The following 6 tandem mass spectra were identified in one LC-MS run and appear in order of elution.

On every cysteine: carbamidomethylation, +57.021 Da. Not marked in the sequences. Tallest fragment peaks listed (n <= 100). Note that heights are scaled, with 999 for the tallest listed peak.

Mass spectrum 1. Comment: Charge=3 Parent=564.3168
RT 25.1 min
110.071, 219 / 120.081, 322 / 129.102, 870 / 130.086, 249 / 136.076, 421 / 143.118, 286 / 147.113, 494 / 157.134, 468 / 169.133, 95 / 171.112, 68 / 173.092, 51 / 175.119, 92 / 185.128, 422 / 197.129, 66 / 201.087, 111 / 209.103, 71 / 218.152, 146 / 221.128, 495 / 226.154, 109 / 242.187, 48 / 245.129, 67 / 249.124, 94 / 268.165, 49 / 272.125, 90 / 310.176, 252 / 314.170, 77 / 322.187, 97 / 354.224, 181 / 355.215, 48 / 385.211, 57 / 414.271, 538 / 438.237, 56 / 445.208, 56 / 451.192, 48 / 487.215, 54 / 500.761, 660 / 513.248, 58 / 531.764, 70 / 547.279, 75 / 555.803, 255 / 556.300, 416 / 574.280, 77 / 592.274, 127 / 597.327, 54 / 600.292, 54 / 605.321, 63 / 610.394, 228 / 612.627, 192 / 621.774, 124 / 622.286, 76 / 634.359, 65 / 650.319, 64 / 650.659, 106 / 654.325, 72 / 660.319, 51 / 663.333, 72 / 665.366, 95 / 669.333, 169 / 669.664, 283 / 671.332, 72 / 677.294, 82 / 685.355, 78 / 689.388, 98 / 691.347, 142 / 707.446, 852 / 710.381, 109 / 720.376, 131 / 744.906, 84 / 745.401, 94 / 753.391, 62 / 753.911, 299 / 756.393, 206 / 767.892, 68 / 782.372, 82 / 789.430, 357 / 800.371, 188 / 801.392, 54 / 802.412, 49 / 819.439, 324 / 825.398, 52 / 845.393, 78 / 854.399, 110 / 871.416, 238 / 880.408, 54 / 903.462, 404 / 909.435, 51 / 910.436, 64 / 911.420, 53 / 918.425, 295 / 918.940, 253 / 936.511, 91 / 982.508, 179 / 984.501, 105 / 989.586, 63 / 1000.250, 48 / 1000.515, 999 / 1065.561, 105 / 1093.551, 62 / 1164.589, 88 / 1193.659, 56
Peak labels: [(147.113, "y1"), (218.152, "y2"), (414.271, "y4"), (610.394, "y6"), (707.446, "y7"), (354.224, "y7²⁺"), (936.511, "y9"), (1065.561, "y10"), (1193.659, "y11"), (597.327, "y11²⁺"), (689.388, "y13²⁺"), (753.911, "y14²⁺"), (789.430, "y15²⁺"), (185.128, "b2"), (314.170, "b3"), (385.211, "b4"), (984.501, "b9"), (129.102, "y1-H2O"), (130.086, "y1-NH3"), (744.906, "y14-H2O²⁺"), (745.401, "y14-NH3²⁺"), (157.134, "a2"), (268.165, "int PVA"), (272.125, "int AEA"), (487.215, "int KEND")]
Sequence: IAEALKENDPPVPVAK
ID confidence: 0.99
Modifications: none
Intensity explained: 35%
Likely co-fragmented peptide: KPFAEFVYK/2 at m/z 564.81, with b2 226.154, y2 310.176, y5 685.355, b6 720.376, y6 756.393, b7 819.439, y7 903.462, b8 982.508, y8 1000.515

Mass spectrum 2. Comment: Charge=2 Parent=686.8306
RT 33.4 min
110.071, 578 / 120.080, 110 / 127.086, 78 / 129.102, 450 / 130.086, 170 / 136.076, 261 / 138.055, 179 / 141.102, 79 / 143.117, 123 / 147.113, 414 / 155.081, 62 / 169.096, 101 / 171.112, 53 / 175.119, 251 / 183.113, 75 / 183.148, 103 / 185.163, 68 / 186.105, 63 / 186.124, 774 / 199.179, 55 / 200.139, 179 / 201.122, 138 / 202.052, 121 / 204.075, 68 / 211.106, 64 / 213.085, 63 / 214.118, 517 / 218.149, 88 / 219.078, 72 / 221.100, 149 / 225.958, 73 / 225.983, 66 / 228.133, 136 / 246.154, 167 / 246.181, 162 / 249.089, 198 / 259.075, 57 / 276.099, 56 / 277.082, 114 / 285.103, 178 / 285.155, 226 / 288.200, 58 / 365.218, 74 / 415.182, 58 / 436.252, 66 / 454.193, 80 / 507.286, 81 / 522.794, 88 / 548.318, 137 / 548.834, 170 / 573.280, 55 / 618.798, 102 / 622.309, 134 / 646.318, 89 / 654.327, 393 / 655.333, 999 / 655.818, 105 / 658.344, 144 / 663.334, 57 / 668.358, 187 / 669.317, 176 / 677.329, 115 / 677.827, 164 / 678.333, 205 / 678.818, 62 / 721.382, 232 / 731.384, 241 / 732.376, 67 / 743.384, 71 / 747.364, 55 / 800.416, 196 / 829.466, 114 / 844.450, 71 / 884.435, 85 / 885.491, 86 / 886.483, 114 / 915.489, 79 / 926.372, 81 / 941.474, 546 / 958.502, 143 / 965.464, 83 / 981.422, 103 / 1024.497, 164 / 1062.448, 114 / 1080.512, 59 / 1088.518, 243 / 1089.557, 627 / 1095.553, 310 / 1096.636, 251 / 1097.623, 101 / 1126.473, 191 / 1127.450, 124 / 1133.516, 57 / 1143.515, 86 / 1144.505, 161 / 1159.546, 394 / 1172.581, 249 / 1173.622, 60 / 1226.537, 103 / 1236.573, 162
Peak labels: [(147.113, "y1"), (218.149, "y2"), (365.218, "y3"), (436.252, "y4"), (507.286, "y5"), (622.309, "y6"), (721.382, "y7"), (884.435, "y8"), (941.474, "y9"), (1088.518, "y10"), (1159.546, "y11"), (214.118, "b2"), (285.155, "b3"), (1226.537, "b12"), (129.102, "y1-H2O"), (130.086, "y1-NH3"), (200.139, "y2-H2O"), (201.122, "y2-NH3"), (186.124, "a2"), (677.827, "parent-H2O²⁺"), (276.099, "int AM(+15.99)G"), (120.080, "imm. F"), (136.076, "imm. Y"), (678.333, "parent-H2O²⁺ 13C")]
Sequence: NVAM(+15.99)GYVDAAFAK
ID confidence: 0.99
Modifications: oxidation on M4
Intensity explained: 34%

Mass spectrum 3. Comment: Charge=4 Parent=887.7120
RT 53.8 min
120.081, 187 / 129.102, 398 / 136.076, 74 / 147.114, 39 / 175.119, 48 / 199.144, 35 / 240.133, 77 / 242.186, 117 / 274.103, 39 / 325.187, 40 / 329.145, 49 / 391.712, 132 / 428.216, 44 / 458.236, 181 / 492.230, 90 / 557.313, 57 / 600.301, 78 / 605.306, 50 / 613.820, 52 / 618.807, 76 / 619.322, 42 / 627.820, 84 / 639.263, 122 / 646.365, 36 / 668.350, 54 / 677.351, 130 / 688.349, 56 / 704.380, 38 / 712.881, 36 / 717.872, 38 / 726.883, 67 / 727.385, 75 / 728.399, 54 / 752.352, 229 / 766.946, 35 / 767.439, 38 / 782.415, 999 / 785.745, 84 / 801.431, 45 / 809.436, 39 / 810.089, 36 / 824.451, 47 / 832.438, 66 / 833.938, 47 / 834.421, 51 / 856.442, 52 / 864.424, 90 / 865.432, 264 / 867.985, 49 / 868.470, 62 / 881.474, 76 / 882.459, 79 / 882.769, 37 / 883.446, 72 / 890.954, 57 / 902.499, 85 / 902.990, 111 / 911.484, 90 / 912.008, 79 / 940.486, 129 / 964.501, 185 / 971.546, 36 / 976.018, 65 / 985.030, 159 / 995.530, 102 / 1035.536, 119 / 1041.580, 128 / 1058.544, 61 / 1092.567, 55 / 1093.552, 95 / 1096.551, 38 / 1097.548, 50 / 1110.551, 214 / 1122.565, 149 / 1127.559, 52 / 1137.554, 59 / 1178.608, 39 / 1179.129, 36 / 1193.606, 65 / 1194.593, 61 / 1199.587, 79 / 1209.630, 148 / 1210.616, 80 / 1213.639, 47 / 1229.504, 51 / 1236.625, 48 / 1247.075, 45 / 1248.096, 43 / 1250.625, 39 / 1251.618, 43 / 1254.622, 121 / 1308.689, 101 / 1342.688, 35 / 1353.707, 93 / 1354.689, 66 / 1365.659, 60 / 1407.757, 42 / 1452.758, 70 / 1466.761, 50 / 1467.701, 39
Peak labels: [(175.119, "y1"), (458.236, "y4"), (557.313, "y5"), (782.415, "y7"), (391.712, "y7²⁺"), (881.474, "y8"), (995.530, "y9"), (1110.551, "y10"), (1209.630, "y11"), (605.306, "y11²⁺"), (1308.689, "y12"), (1407.757, "y13"), (704.380, "y13²⁺"), (911.484, "y17²⁺"), (1097.548, "y21²⁺"), (902.499, "y17-H2O²⁺"), (902.990, "y17-NH3²⁺"), (1193.606, "y23-H2O²⁺"), (1127.559, "b9-NH3"), (1466.761, "b12-NH3"), (883.446, "parent-NH3⁴⁺"), (325.187, "int VPQ"), (329.145, "int VDN"), (428.216, "int VVDN")]
Sequence: M(+15.99)LEDILREKPLEADGIDSVVVVDNVPQVGPER
ID confidence: 0.90
Modifications: oxidation on M1
Intensity explained: 33%
Protein's organism: Scophthalmus maximus

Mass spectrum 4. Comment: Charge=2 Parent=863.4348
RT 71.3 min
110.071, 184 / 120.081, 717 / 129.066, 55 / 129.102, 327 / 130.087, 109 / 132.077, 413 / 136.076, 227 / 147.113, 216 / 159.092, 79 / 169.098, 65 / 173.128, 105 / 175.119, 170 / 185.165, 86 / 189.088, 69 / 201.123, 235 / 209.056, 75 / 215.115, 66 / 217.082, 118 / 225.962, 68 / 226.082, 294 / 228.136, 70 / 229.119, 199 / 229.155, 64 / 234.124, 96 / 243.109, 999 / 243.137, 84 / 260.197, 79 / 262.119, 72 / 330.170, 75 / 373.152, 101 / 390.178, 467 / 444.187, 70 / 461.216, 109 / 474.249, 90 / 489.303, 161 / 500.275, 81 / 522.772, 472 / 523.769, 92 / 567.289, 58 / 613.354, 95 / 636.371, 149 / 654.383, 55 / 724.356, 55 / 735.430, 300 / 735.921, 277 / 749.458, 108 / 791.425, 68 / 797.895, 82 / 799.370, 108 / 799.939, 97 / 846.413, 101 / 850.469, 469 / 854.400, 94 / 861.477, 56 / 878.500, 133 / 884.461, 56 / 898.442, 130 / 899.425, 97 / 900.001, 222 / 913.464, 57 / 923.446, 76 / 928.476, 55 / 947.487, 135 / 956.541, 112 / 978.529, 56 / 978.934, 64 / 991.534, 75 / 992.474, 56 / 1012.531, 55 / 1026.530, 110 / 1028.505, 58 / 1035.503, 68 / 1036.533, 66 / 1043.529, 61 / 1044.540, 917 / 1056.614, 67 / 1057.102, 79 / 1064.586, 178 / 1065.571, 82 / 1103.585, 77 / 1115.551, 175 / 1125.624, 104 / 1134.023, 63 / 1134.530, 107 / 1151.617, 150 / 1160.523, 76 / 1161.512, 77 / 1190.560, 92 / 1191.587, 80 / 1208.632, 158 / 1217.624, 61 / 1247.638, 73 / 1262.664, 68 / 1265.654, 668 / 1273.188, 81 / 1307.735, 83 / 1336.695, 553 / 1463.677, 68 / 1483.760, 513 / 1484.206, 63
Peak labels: [(147.113, "y1"), (260.197, "y2"), (489.303, "y5"), (636.371, "y6"), (749.458, "y7"), (878.500, "y8"), (1064.586, "y9"), (1151.617, "y10"), (1208.632, "y11"), (1265.654, "y12"), (1336.695, "y13"), (1483.760, "y14"), (243.109, "b2"), (390.178, "b3"), (461.216, "b4"), (129.102, "y1-H2O"), (130.087, "y1-NH3"), (861.477, "y8-NH3"), (1247.638, "y12-H2O"), (797.895, "y15-NH3²⁺"), (226.082, "b2-NH3"), (373.152, "b3-NH3"), (444.187, "b4-NH3"), (215.115, "a2"), (129.066, "int AG"), (120.081, "imm. F"), (159.092, "imm. W")]
Sequence: NQFAGGSWELFSAALK
ID confidence: 0.99
Modifications: none
Intensity explained: 43%
Protein's organism: Scophthalmus maximus

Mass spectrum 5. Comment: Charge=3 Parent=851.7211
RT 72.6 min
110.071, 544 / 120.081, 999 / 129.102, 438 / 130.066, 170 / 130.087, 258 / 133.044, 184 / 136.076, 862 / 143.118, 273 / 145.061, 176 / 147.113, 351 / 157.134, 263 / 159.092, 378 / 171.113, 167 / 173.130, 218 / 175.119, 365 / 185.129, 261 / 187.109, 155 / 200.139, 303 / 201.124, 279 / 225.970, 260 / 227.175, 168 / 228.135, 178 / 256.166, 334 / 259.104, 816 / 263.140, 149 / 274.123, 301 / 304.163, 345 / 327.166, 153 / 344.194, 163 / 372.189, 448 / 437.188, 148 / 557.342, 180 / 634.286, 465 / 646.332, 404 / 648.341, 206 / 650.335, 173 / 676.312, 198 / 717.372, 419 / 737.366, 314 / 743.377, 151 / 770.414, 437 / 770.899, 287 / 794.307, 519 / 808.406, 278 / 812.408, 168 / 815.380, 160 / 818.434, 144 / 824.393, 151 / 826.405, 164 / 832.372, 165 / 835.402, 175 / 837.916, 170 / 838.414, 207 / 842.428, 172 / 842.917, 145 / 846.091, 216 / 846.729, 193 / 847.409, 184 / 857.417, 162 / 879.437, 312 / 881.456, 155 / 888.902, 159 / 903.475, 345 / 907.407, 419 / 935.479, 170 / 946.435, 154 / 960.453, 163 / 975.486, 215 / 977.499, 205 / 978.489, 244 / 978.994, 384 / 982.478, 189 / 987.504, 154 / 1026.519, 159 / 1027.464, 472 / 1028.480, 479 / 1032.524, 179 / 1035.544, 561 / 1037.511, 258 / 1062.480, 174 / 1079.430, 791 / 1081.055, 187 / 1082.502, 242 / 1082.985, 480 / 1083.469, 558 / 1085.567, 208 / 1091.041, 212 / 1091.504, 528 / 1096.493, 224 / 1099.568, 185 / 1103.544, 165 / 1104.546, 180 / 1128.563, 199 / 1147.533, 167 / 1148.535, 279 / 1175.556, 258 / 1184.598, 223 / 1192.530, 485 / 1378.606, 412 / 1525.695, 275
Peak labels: [(175.119, "y1"), (304.163, "y2"), (274.123, "y4²⁺"), (634.286, "y5"), (794.307, "y6"), (907.407, "y7"), (1079.430, "y9"), (1192.530, "y10"), (1378.606, "y11"), (1525.695, "y12"), (1027.464, "y16²⁺"), (1091.504, "y17²⁺"), (145.061, "b2"), (259.104, "b3"), (372.189, "b4"), (1028.480, "b9"), (1175.556, "b10"), (960.453, "b16²⁺"), (1082.502, "y17-H2O²⁺"), (1082.985, "y17-NH3²⁺"), (815.380, "b14-NH3²⁺"), (344.194, "a4"), (110.071, "imm. H"), (120.081, "imm. F"), (133.044, "imm. C(cam)"), (136.076, "imm. Y"), (159.092, "imm. W")]
Sequence: SGNLQYDLHFWLGDLCSQDER
ID confidence: 0.99
Modifications: only the fixed ones
Intensity explained: 41%

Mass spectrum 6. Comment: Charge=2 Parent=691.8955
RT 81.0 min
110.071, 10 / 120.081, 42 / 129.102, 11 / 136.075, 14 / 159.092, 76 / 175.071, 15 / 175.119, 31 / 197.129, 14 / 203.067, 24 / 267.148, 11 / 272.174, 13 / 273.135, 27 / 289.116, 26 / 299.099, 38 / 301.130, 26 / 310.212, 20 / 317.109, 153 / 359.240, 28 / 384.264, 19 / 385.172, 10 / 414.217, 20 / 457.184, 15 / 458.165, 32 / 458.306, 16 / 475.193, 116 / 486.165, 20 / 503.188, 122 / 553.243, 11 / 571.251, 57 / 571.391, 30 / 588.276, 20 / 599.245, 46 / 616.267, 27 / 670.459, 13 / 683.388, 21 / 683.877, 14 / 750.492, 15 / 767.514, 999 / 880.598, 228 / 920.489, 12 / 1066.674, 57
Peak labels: [(175.119, "y1"), (359.240, "y3"), (458.306, "y4"), (571.391, "y5"), (670.459, "y6"), (767.514, "y7"), (384.264, "y7²⁺"), (880.598, "y8"), (1066.674, "y9"), (203.067, "b2"), (317.109, "b3"), (503.188, "b4"), (616.267, "b5"), (750.492, "y7-NH3"), (299.099, "b3-H2O"), (486.165, "b4-NH3"), (599.245, "b5-NH3"), (175.071, "a2"), (289.116, "a3"), (475.193, "a4"), (588.276, "a5"), (683.388, "parent-NH3²⁺"), (197.129, "int PV"), (273.135, "int NW-CO"), (301.130, "int NW"), (310.212, "int LPV"), (159.092, "imm. W")]
Sequence: DSNWLPVLVALR
ID confidence: 0.99
Modifications: none
Intensity explained: 89%

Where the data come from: The sample under study is from Scophthalmus maximus. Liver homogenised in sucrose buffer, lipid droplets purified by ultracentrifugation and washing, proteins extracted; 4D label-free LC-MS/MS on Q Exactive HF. Recorded for this sample: material: liver lipid droplets; time: 48 hours post-injection; treatment: PBS injection (control). The proteins had been digested by trypsin. The mass spectrometer used was Q Exactive HF, with HCD as the fragmentation method.